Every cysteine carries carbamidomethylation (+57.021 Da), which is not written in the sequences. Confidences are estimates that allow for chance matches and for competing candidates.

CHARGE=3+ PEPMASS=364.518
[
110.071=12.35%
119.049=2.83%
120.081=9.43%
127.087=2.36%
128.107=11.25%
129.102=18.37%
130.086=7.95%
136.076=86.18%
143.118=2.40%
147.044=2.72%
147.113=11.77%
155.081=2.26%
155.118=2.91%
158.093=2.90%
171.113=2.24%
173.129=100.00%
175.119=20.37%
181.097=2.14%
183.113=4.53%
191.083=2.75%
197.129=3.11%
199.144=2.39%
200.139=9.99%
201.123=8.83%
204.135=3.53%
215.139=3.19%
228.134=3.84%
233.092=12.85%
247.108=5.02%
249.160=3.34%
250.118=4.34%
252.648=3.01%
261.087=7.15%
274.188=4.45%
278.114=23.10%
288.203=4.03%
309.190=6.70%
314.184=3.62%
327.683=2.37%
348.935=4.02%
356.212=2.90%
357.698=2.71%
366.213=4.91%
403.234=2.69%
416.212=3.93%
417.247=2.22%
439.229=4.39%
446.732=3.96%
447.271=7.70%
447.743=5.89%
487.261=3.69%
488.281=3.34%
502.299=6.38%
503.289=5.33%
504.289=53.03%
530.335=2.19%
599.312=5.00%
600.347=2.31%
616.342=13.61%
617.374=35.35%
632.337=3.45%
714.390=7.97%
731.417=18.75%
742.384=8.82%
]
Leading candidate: MTEELEALR (prob. 0.60)
Measured neutral mass: 1090.532 Da
Marked peaks: y1-NH3 (158.093); y1 (175.119); b2 (233.092); y2 (288.203); y4 (488.281)

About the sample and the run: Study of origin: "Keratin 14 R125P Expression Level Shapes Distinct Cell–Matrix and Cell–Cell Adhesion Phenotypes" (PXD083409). Taxonomy: Homo sapiens. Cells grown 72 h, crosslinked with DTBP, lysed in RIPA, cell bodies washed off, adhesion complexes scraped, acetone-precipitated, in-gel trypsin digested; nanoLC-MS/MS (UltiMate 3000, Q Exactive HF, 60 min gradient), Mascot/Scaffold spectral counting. Experimental condition: material: integrin adhesion complexes from keratinocytes; time: 72 h culture; extract: DTBP-crosslinked integrin adhesion complex isolation, in-gel trypsin digestion. Peptides were generated by digestion with trypsin. The instrument in this experiment was Q Exactive HF.